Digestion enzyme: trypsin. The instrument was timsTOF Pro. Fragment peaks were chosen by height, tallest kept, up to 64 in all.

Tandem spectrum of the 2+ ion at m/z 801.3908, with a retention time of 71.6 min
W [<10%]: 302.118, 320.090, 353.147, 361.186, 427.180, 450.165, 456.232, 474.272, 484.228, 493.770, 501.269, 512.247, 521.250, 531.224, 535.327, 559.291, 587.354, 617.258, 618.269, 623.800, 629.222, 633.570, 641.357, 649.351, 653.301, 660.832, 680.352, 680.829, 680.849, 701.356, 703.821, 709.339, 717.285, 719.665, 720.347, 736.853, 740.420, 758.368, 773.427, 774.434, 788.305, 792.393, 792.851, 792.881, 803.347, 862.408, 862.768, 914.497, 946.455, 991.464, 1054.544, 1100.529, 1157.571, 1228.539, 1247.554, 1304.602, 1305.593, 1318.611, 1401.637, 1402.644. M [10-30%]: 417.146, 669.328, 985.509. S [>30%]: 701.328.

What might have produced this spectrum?
SLPGM[+15.9949]DPDWLIGER
Chance of being right: 0.95
Other possibilities: none found

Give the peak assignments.
PGM[+15.9949] internal (302.118); GM[+15.9949]D internal (320.090); y3 (361.186); PGM[+15.9949]D internal (417.146); y4 (474.272); b5-H2O (484.228); PDWL internal (512.247); y5 (587.354); b6 (617.258); PGM[+15.9949]DPD internal (629.222); y12-CH4SO 2+ (669.328); y12 2+ (701.328); y6 (773.427); precursor-H2O 2+ (792.393); precursor-NH3 2+ (792.881); y8 (985.509); y9 (1100.529); y10 (1247.554); y11 (1304.602); y12 (1401.637); y12 M+1 (1402.644)

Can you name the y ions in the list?
y3, y4, y5, y6, y8, y9, y10, y11 and y12.

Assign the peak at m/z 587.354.
m/z 587.354 is due to y5, that is, the last 5 residues (LIGER), charge 1+.

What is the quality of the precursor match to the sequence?
Calc. m/z 801.3850, error +7.2 ppm.

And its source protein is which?
Endophilin-B2 (SH3GLB2, Q9NR46), residues 366 to 379.